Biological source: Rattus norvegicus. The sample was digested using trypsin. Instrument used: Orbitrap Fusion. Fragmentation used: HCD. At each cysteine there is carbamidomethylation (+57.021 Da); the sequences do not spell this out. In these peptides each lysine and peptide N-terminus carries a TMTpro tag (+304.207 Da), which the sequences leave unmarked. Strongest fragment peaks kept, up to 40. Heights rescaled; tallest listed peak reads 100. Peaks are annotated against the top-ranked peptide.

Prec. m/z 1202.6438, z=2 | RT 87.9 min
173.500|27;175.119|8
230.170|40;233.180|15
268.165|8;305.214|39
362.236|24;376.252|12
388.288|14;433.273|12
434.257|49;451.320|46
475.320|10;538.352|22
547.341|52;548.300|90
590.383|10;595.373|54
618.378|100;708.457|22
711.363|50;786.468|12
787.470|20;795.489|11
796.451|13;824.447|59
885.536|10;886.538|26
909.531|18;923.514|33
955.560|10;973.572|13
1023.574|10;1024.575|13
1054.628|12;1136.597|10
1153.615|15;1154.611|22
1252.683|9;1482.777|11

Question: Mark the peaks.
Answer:
ion	m/z
y1+ +K	451.320
y2+ +S	538.352
y3+ +G	595.373
y4+ +L	708.457
y5+ +S	795.489
y7+ +GG	909.531
y8+ +N	1023.574
b1+ +G	362.236
b2+ +A	433.273
b3+ +D	548.300
b4+ +Y	711.363
b5+ +L	824.447
b6+ +V	923.514
b8+ +TE	1153.615
b9+ +V	1252.683
a5+	796.451
whole tag	305.214

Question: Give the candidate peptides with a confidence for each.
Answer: GADYLVTEVENGGSLGSK
Confidence in the match: confident

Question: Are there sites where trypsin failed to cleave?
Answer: None.